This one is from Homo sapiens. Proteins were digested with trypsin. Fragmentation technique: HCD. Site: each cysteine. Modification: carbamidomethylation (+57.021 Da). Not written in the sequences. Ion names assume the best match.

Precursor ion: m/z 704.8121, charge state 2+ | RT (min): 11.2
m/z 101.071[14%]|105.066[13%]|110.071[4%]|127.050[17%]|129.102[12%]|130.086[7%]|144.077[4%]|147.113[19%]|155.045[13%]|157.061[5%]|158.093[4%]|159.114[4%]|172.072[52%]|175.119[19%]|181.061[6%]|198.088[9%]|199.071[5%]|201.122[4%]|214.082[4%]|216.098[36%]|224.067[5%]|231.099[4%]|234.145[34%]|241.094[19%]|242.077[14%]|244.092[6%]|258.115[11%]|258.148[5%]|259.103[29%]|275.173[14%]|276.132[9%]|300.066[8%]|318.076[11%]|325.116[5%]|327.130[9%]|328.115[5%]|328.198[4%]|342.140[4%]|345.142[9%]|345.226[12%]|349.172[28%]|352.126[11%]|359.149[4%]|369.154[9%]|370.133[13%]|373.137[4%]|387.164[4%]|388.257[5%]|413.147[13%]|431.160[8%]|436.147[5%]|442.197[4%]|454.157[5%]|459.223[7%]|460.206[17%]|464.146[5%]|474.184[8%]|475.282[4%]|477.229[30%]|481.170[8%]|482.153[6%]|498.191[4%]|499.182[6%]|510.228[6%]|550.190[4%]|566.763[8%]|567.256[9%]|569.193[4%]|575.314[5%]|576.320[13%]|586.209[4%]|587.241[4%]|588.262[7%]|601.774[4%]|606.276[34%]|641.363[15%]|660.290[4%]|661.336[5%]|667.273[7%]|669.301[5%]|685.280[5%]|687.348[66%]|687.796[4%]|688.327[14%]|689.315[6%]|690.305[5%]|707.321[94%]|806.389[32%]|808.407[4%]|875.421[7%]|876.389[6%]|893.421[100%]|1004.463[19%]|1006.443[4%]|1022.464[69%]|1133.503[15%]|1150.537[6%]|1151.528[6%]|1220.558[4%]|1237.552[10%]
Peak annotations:
- y8, 893.421
- y6, 707.321
- y9, 1022.464
- b2, 172.072
- internal-SQ, 216.098
- y2, 234.145
- y5, 606.276
- y7, 806.389
- y4, 477.229
- b3, 259.103
- y3, 349.172
- b3-H2O, 241.094
- y9-H2O, 1004.463
- y1, 147.113
- y4-NH3, 460.206
- y10-NH3, 1133.503
- b3-NH3, 242.077
- imm. Q, 101.071
- b2-NH3, 155.045
- b4-NH3, 370.133
- y1-H2O, 129.102
- y11, 1237.552
- b4-H2O, 369.154
- y10-NH3++, 567.256
- internal-SQE, 345.142
- internal-SQ-H2O, 198.088
- internal-SQE-H2O, 327.130
- internal-TEQD, 474.184
- y10-H2O++, 566.763
- y4-H2O, 459.223
- y5-H2O, 588.262
- y1-NH3, 130.086
- internal-QD, 244.092
- b5-NH3, 499.182
- y8-NH3, 876.389
- y6-H2O, 689.315
- b7-NH3, 685.280
- b6-NH3, 586.209
- b5-H2O, 498.191
- b4, 387.164
- internal-EQD, 373.137
- a2, 144.077
- internal-VT, 201.122
- internal-TE, 231.099
Rank 1: GNSQESVTEQDSK - 99%
Modifications: none; Theoretical neutral mass: 1407.6114 Da; Error: -1.2 ppm; Intensity explained: 65%; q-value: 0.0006; Precursor neutral mass: 1407.610 Da; Peptide ends: one end was not made by the enzyme